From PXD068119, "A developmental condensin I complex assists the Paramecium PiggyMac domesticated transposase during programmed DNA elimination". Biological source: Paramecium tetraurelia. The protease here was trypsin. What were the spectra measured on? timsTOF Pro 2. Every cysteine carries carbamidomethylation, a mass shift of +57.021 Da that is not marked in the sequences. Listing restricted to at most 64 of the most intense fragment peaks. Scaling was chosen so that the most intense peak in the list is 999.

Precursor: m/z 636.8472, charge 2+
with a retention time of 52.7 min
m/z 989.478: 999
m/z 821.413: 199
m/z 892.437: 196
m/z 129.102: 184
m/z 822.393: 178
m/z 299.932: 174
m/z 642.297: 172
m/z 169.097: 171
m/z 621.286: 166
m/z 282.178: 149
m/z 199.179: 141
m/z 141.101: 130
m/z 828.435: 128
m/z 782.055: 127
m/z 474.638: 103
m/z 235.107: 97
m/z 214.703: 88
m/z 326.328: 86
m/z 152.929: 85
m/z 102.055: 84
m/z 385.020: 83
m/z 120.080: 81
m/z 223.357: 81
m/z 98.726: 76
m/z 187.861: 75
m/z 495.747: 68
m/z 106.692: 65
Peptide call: LGLPALSPTM(+15.99)EK
Probability correct: 0.90
Mods: oxidation on M10; Molecular formula: C56H97N13O18S; Error: +0.3 ppm; Matched intensity: 44%; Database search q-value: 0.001; Precursor neutral mass: 1271.680 Da; Order not shown by the fragments: L1-L3, L6-S7, P8-K12
Labelled peaks:
m/z 989.478: 999 y_9
m/z 821.413: 199 y_7
m/z 892.437: 196 y_8
m/z 129.102: 184 y_1-H2O
m/z 822.393: 178 n/a
m/z 299.932: 174 n/a
m/z 642.297: 172 n/a
m/z 169.097: 171 n/a
m/z 621.286: 166 y_5
m/z 282.178: 149 n/a
m/z 199.179: 141 n/a
m/z 141.101: 130 n/a
m/z 828.435: 128 n/a
m/z 782.055: 127 n/a
m/z 474.638: 103 n/a
m/z 235.107: 97 n/a
m/z 214.703: 88 n/a
m/z 326.328: 86 n/a
m/z 152.929: 85 n/a
m/z 102.055: 84 imm E
m/z 385.020: 83 n/a
m/z 120.080: 81 n/a
m/z 223.357: 81 n/a
m/z 98.726: 76 n/a
m/z 187.861: 75 n/a
m/z 495.747: 68 n/a
m/z 106.692: 65 n/a